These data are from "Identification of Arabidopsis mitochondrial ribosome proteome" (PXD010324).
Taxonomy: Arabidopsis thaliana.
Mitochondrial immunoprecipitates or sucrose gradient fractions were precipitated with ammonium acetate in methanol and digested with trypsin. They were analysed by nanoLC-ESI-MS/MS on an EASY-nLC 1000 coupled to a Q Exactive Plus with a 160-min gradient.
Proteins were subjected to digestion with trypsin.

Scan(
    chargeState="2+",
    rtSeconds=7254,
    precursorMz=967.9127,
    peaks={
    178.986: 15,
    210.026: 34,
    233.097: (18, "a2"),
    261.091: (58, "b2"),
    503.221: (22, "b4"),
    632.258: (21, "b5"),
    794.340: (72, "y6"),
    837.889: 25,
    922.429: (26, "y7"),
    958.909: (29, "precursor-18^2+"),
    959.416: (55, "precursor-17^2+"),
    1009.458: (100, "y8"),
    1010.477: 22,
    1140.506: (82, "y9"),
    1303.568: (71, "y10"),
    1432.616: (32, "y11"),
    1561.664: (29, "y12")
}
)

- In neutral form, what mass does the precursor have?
  It is 1933.811 Da, since (m/z − 1.00728) × 2 gives that value.

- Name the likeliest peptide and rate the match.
  EMLEEYMSKMEETER
Confidence in the match: 99%

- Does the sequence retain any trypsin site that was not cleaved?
  The chain stayed uncut after K9, which makes 1.

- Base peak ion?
  m/z 1009.458 is due to y8, that is, the last 8 residues (SKMEETER), charge 1+.

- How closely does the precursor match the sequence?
  The computed m/z is 967.9127; the error is therefore 0.0 ppm.